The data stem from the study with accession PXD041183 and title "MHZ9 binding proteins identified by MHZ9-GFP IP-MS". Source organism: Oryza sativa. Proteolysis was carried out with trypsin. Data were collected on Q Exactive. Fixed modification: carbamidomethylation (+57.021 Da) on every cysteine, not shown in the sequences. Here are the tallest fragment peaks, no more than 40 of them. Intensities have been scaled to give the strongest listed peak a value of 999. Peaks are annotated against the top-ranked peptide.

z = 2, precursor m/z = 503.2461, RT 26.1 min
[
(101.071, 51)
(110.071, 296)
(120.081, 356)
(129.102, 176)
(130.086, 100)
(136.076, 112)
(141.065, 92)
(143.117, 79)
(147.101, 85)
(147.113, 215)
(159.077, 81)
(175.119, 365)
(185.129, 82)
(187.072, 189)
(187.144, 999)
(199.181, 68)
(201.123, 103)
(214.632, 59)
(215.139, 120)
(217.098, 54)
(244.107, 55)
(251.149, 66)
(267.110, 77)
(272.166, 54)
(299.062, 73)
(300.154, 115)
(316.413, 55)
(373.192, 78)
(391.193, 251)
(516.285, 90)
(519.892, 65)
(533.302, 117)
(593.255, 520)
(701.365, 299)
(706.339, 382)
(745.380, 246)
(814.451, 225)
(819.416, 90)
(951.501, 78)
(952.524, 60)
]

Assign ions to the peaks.
593.255 [y5] | 706.339 [y6] | 175.119 [y1] | 391.193 [y3] | 187.072 [b2] | 300.154 [b3] | 819.416 [y7] | 159.077 [a2] | 272.166 [a3]

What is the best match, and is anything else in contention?
  ADLLSDSER, probability 98%